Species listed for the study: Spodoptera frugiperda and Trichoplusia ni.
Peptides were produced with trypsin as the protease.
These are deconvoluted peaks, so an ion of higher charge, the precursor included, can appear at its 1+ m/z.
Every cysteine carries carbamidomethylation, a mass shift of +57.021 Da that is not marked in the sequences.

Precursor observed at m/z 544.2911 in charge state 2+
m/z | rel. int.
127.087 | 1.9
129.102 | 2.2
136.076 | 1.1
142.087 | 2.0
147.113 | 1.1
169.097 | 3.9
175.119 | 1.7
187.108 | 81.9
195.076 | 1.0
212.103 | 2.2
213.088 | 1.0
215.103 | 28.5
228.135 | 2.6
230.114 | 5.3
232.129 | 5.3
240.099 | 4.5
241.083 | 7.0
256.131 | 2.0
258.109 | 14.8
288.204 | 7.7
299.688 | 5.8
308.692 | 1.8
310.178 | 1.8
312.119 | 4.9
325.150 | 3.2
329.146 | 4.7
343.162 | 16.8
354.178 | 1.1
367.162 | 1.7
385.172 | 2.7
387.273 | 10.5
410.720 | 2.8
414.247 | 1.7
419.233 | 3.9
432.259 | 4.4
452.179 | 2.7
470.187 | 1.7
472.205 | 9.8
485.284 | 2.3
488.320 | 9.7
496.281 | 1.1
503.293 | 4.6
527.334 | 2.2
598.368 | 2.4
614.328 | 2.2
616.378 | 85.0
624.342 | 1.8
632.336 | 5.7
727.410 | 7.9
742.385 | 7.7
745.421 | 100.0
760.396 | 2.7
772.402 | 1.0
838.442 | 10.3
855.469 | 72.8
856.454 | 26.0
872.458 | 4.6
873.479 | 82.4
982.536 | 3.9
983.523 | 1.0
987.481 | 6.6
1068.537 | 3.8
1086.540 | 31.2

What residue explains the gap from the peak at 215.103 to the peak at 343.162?
Observed difference: 128.059. Matching residue: glutamine (Q). Residue mass: 128.059.

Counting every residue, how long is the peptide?
It contains 10 residues.

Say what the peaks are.
y(2) (288.204), y(3) (387.273), y(4) (488.320), y(6) (616.378), y(6)^2 (308.692), y(7) (745.421), y(8) (873.479), b(2) (215.103), b(3) (343.162), b(4) (472.205), y(5)-H2O (527.334), y(6)-H2O (598.368), y(6)-H2O^2 (299.688), y(7)-H2O (727.410), y(8)-H2O (855.469), y(8)-NH3 (856.454), b(3)-H2O (325.150), a(2) (187.108), AGT-H2O internal (212.103), VQ internal (228.135), AGT internal (230.114), QE-H2O internal (240.099), QE internal (258.109), QEA internal (329.146), GTVR internal (414.247)

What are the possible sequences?
* DVQEAGTVRL (confidence 99%)

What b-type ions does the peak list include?
b2, b3 and b4.